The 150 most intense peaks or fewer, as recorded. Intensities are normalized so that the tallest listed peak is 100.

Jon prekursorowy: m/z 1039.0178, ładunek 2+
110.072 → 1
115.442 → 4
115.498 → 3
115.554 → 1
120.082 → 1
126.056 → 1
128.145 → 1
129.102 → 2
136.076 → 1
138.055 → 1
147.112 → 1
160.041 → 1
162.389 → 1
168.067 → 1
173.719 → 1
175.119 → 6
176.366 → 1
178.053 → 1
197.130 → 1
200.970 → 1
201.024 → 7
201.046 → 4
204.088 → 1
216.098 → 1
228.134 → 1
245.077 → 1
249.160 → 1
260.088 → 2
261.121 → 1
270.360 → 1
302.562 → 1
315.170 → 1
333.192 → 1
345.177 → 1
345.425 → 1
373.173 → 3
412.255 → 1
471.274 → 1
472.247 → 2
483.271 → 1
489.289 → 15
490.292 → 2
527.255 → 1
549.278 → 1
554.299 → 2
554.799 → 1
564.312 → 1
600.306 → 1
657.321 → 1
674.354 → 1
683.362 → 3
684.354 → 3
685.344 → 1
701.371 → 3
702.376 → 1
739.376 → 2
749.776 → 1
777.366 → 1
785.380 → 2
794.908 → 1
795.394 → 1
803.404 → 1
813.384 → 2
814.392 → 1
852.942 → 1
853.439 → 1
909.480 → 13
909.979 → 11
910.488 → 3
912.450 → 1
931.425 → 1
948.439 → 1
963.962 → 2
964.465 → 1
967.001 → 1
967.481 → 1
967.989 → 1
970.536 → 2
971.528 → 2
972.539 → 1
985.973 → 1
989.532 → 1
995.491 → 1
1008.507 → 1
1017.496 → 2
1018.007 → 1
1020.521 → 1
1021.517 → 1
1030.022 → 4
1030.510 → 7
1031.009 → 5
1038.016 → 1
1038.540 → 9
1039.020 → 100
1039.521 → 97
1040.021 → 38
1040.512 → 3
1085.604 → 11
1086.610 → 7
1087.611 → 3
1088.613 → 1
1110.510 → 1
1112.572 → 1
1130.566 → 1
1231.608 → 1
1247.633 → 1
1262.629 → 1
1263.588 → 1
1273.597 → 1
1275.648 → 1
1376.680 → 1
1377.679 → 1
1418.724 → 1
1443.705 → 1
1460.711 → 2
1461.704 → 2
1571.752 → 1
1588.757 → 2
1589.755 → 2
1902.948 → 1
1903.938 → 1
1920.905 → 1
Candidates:
1. SGDIVQGQYSLVEPDGTRR [0.99]
Chemical formula: C87H141N27O32
Calculated mass: 2076.0236 Da
Mass error: -1.2 ppm
Bonds covered: 12 of 18
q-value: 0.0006
Protein's organism: Tenebrio molitor
Neutral mass: 2076.021 Da
Residues whose order the peaks leave open: S1-G2, S10-V12, P14-D15, G16-R18
Ions assigned: 136.076 Imm-Y; 175.119 y1; 228.134 VQ internal; 260.088 b3; 345.177 a4; 373.173 b4; 471.274 y4-18; 472.247 b5; 489.289 y4; 490.292 y4 13C; 527.255 PDGTR internal; 600.306 b6; 657.321 b7; 683.362 y6-18; 684.354 y6-17; 701.371 y6; 702.376 y6 13C; 739.376 y13^2+; 785.380 b8; 803.404 y14^2+; 813.384 y7-17; 814.392 y7-17 13C; 852.942 y15^2+; 853.439 y15^2+ 13C; 909.480 y16^2+; 909.979 y16^2+ 13C; 910.488 y16^2+ 13C2; 912.450 y8-17; 931.425 b9-17; 948.439 b9; 967.001 y17^2+; 1030.022 p-18^2+; 1030.510 p-17^2+; 1031.009 p-17^2+ 13C; 1039.020 p^2+; 1039.521 p^2+ 13C; 1040.021 p^2+ 13C2; 1112.572 y10-17; 1130.566 b11-18; 1247.633 b12; 1275.648 y11-17; 1376.680 b13; 1377.679 b13 13C; 1460.711 y13-17; 1461.704 y13-17 13C; 1588.757 b15; 1589.755 b15 13C; 1902.948 b18; 1903.938 b18 13C

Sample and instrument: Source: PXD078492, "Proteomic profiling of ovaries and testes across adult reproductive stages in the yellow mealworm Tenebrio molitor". The sample comes from Tenebrio molitor. Experimental condition: material: ovary; time: 1 days post-eclosion. Digestion of the proteins employed trypsin. The spectra come from Q Exactive HF, and fragmentation was by HCD.